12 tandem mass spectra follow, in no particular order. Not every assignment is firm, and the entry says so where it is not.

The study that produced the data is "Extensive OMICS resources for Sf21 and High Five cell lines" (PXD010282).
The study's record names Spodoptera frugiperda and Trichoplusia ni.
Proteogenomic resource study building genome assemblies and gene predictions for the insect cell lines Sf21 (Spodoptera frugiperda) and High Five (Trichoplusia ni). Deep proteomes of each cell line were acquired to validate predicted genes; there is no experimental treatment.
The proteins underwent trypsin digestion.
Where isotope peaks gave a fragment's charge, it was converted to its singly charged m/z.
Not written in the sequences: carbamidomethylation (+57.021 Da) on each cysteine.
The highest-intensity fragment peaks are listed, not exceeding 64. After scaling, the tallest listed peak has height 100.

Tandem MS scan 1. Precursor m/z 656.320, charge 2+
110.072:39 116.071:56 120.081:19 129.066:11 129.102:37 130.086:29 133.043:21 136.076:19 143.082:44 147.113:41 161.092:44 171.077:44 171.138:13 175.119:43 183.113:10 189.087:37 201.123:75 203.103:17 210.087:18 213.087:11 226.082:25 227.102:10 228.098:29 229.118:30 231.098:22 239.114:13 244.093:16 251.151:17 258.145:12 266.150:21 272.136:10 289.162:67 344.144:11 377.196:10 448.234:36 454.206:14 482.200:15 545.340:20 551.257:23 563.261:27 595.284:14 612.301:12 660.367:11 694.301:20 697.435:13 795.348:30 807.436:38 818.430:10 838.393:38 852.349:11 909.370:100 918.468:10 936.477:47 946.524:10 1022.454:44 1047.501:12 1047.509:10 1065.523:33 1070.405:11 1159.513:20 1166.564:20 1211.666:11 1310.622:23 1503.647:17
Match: GSTEEFDRLEK at M+1
How sure: 0.90
Other contenders: none
Fragment assignments:
ion	m/z
imm(F)	120.08
y1-H2O	129.10
y1-NH3	130.09
y1	147.11
b3-H2O	228.10
y2-H2O	258.15
y4	545.34
y5	660.37
y6	807.44
y7-H2O	918.47
y7	936.48
y8-H2O	1047.51
y8	1065.52
y9	1166.56
prec	1310.62

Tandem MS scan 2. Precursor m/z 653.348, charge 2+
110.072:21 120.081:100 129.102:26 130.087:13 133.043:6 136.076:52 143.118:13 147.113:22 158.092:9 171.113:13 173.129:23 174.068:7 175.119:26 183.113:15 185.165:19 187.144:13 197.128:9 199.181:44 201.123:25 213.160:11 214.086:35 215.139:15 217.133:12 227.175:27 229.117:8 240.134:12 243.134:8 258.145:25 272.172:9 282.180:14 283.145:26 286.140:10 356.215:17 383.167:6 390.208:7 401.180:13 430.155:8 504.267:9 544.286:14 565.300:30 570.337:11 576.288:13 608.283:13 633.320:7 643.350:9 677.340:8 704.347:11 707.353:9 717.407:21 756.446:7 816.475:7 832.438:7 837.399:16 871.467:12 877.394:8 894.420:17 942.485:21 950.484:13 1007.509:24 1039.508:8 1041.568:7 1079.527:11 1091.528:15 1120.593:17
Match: VLDCVFGLQPR at M+2
How sure: 0.90
Other contenders: none
Fragment assignments:
ion	m/z
imm(F)	120.08
imm(C(cam))	133.04
y1-NH3	158.09
y1	175.12
a2	185.17
b2	213.16
y2	272.17
y5	570.34
y6	717.41
y7	816.48
y9	1091.53
Probably co-isolated: ILEIGFEEEVK, 2+, precursor 653.35. Ions: y1 147.11, b2 227.18, y4 504.27, y7 837.40, y8 950.48, y9 1079.53

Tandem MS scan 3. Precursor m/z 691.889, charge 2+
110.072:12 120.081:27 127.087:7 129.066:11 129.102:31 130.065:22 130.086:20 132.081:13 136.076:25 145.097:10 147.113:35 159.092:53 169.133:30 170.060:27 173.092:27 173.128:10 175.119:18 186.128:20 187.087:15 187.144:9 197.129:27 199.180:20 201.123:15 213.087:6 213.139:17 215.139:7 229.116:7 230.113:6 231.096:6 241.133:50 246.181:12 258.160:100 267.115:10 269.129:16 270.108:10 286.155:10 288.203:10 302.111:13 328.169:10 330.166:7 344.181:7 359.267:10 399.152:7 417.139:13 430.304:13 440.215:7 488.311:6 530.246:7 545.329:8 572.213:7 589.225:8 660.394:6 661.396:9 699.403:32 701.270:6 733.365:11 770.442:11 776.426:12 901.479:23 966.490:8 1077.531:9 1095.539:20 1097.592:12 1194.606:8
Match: TALPVMAPGN(deam)GIIK
How sure: 0.98
Other contenders: none
Fragment assignments:
ion	m/z
y1-H2O	129.10
y1-NH3	130.09
a2	145.10
y1	147.11
b2	173.09
y4	430.30
y5	545.33
y7	699.40
y8	770.44
y9	901.48
y11	1097.59

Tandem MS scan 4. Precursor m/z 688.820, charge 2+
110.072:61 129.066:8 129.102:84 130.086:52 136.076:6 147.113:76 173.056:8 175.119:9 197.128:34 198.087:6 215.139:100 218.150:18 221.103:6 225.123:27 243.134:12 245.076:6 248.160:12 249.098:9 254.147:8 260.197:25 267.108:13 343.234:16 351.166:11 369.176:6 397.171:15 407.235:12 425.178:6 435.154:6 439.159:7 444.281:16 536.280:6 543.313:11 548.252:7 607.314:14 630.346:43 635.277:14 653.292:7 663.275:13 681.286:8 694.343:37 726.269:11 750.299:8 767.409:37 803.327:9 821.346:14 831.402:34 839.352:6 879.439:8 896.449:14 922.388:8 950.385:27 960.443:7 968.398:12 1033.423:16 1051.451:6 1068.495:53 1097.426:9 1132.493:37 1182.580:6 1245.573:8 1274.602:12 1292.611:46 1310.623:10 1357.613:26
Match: ELGDEHSAEM(ox)LK at M+2
How sure: 0.99
Other contenders: none
Fragment assignments:
ion	m/z
imm(H)	110.07
y1-H2O	129.10
y1-NH3	130.09
y1	147.11
int(GD)	173.06
a2	215.14
b2-H2O	225.12
b2	243.13
int(DE)	245.08
int(EH-H2O)	249.10
y2	260.20
int(EH)	267.11
y3-CH4SO	343.23
b4-H2O	397.17
y3	407.24
int(EHSA)	425.18
int(SAEM(ox))	435.15
int(GDEH)	439.16
y4	536.28
y5-CH4SO	543.31
y5	607.31
y6-CH4SO	630.35
a6	653.29
b6-H2O	663.28
b6	681.29
y6	694.34
b7-H2O	750.30
y7-CH4SO	767.41
b8-H2O	821.35
y7	831.40
b8	839.35
y8-CH4SO	896.45
b9-H2O	950.39
y8	960.44
b9	968.40
y10-CH4SO	1068.50
b10-H2O	1097.43
y10	1132.49
y11	1245.57

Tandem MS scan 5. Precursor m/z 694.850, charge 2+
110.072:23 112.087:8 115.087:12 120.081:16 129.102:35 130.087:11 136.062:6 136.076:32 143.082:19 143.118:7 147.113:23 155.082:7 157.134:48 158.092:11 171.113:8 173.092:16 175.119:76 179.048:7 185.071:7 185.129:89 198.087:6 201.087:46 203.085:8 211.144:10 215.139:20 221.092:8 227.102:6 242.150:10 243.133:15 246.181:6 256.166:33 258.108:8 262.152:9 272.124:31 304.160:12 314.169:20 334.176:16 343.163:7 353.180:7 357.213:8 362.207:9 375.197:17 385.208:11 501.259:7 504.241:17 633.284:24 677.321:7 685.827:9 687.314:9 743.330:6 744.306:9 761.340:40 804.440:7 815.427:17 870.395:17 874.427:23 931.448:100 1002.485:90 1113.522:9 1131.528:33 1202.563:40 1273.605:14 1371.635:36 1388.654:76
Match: LAAEAGLQEEAER at M+2
How sure: 0.99
Other contenders: none
Fragment assignments:
ion	m/z
imm(R-NH3)	112.09
int(AA-CO)	115.09
int(AA)	143.08
int(GL-CO)	143.12
a2	157.13
y1-NH3	158.09
int(GL)	171.11
int(AE-CO)	173.09
y1	175.12
b2	185.13
int(AE)	201.09
int(LQ)	242.15
b3	256.17
int(QE)	258.11
int(AAE)	272.12
y2	304.16
int(AAEA)	343.16
a4	357.21
y3	375.20
b4	385.21
y4	504.24
y5	633.28
y6-H2O	743.33
y6	761.34
y7	874.43
y8	931.45
y9	1002.49
y10-H2O	1113.52
y10	1131.53
y11	1202.56
y12	1273.61

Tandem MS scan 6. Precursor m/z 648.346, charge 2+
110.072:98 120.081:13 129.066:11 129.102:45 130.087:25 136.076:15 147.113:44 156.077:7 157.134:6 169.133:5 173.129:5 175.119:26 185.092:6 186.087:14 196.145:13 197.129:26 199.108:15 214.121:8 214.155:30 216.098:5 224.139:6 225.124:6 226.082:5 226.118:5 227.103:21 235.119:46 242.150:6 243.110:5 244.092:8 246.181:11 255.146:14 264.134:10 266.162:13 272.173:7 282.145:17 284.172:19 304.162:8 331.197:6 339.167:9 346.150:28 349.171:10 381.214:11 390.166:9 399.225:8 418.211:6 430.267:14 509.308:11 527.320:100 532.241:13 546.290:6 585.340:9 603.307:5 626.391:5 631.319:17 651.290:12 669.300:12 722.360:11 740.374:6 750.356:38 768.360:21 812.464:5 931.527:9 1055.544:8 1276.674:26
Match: HPEYAAVPPSVK at M+1
How sure: 0.99
Other contenders: none
Fragment assignments:
ion	m/z
imm(H)	110.07
y1-H2O	129.10
y1-NH3	130.09
imm(Y)	136.08
y1	147.11
int(VP-CO)	169.13
int(PS)	185.09
int(VP)	197.13
int(PE-CO)	199.11
int(PE)	227.10
b2	235.12
int(AAV)	242.15
y2	246.18
int(PPS-H2O)	264.13
int(PPS)	282.15
b3-H2O	346.15
int(VPPS)	381.21
int(PEY)	390.17
y4	430.27
y5-H2O	509.31
y5	527.32
int(PEYAA)	532.24
y6	626.39
b6-H2O	651.29
b6	669.30
b7-H2O	750.36
y9	931.53

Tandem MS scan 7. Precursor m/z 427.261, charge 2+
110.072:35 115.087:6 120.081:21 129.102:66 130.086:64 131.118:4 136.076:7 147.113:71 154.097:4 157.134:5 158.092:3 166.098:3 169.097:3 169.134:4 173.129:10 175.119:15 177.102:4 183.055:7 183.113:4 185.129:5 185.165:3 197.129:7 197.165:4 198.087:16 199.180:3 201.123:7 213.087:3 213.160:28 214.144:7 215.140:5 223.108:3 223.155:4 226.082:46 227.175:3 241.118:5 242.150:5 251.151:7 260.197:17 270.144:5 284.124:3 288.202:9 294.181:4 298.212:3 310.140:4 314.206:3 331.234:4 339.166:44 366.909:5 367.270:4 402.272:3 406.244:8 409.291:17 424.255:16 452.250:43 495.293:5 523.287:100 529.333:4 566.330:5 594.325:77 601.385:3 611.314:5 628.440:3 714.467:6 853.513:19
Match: QD(-h2o)LLAALK
How sure: 0.90
Other contenders: none
Fragment assignments:
ion	m/z
y1-H2O	129.10
y1-NH3	130.09
y1	147.11
int(LA-CO)	157.13
int(LA)	185.13
a2	198.09
int(LL-CO)	199.18
b2	226.08
int(LL)	227.18
y2	260.20
int(LLA)	298.21
y3-NH3	314.21
y3	331.23
b3	339.17
y4	402.27
a4	424.26
b4	452.25
a5	495.29
b5	523.29
a6	566.33
b6	594.33
y6	628.44
prec	853.51

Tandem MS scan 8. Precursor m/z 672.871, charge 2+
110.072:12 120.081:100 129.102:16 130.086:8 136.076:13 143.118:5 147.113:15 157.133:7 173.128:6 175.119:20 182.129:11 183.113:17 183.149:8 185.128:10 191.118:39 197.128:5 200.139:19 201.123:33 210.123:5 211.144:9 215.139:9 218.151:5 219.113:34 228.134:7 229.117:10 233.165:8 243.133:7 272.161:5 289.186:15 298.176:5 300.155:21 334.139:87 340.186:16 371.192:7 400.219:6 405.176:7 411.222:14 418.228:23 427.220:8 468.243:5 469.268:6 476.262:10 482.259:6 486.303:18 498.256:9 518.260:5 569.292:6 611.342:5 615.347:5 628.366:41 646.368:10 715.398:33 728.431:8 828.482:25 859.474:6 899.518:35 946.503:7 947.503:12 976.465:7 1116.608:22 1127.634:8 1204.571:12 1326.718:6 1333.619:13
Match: QVGLSMLEPTLR at M+1
How sure: 0.90
Other contenders: none
Fragment assignments:
ion	m/z
y1	175.12
a2	200.14
b2-H2O	210.12
b2	228.13
b5-NH3	468.24
y4	486.30
y5	615.35
y6	728.43
y7	859.47
y8	946.50
y8 isotope	947.50
y10	1116.61

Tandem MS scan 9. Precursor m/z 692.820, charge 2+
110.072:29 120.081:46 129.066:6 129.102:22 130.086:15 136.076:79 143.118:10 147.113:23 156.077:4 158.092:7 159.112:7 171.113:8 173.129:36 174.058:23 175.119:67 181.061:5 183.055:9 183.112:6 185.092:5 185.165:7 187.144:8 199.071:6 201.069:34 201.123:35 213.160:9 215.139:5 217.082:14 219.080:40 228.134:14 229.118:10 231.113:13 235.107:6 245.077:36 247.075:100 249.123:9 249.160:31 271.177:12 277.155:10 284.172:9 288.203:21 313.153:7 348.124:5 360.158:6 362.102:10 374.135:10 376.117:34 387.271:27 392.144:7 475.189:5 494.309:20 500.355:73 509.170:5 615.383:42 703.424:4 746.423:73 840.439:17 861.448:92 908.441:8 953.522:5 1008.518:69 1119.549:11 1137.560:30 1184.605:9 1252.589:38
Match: MDEFDMDIVIR at M+1
How sure: 0.99
Other contenders: none
Fragment assignments:
ion	m/z
imm(F)	120.08
y1-NH3	158.09
y1	175.12
int(IV-CO)	185.17
int(DI-CO)	201.12
int(IV)	213.16
int(DE-CO)	217.08
a2	219.08
int(DI)	229.12
int(DE)	245.08
b2	247.08
y2-NH3	271.18
y2	288.20
a3	348.12
int(MDI)	360.16
int(DMD)	362.10
int(DEF-H2O)	374.14
b3	376.12
y3	387.27
int(DEF)	392.14
int(DMDI)	475.19
y4	500.36
int(FDMD)	509.17
y5	615.38
y6	746.42
y7	861.45
y8	1008.52
y9-H2O	1119.55
y9	1137.56
y10	1252.59

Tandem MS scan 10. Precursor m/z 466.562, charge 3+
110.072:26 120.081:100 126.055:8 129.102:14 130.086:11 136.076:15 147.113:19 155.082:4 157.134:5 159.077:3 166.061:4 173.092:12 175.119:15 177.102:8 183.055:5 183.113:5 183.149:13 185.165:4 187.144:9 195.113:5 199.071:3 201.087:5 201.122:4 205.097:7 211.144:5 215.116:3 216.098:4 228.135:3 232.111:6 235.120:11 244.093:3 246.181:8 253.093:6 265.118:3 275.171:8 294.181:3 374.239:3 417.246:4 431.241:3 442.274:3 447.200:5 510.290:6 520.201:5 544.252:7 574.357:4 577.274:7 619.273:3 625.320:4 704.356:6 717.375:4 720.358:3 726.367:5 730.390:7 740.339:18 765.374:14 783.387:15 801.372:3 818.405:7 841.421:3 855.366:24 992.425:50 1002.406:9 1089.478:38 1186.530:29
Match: LPPPHDYCLER at M+1
How sure: 0.99
Other contenders: none
Fragment assignments:
ion	m/z
imm(H)	110.07
imm(Y)	136.08
y1	175.12
a2	183.15
b2	211.14
y3	417.25
int(PPHD)	447.20
int(PPPHD)	544.25
y4	577.27
y5	740.34
y6	855.37
y7	992.43
y8	1089.48
y9	1186.53

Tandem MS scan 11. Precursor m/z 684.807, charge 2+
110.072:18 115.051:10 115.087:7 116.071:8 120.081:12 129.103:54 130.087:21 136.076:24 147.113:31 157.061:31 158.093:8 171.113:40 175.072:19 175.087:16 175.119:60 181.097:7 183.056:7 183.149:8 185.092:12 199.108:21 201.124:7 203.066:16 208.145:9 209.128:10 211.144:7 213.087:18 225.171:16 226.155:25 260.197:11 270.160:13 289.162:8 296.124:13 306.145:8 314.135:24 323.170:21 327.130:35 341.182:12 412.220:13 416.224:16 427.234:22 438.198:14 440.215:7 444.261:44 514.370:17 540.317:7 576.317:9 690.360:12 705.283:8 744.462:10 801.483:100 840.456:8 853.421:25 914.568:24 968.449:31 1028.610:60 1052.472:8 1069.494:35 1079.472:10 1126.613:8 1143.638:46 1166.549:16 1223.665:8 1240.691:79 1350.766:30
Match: SDPTDYNNW(ox)IK
How sure: 0.75
Other contenders: none
Fragment assignments:
ion	m/z
y1-H2O	129.10
y1-NH3	130.09
imm(Y)	136.08
y1	147.11
a2	175.07
b2	203.07
y2	260.20
y3-H2O	444.26
y4	576.32
y5	690.36
y6	853.42
y7	968.45
y8-NH3	1052.47
y8	1069.49
y9	1166.55

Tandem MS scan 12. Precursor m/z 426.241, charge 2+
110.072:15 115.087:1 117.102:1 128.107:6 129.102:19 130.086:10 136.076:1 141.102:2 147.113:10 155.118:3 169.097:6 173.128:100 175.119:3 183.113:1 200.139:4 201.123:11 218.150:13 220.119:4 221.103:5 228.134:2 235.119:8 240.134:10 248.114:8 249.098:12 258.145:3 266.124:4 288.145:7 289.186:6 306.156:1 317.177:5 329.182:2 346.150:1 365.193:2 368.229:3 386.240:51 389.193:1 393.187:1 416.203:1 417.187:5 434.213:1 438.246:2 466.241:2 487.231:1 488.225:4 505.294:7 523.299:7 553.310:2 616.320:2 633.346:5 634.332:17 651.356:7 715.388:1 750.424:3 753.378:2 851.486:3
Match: TVQHPAAK
How sure: 0.99
Other contenders: none
Fragment assignments:
ion	m/z
imm(H)	110.07
y1-H2O	129.10
y1-NH3	130.09
int(PA-CO)	141.10
y1	147.11
int(PA)	169.10
a2	173.13
b2-H2O	183.11
y2-H2O	200.14
b2	201.12
y2	218.15
int(VQ)	228.13
int(HP)	235.12
int(PAA)	240.13
int(QH)	266.12
y3	289.19
int(HPA)	306.16
b3	329.18
int(VQH)	365.19
y4-H2O	368.23
y4	386.24
int(QHPA)	434.21
a4	438.25
b4	466.24
y5	523.30
b6-H2O	616.32
b6	634.33
y6	651.36
y7	750.42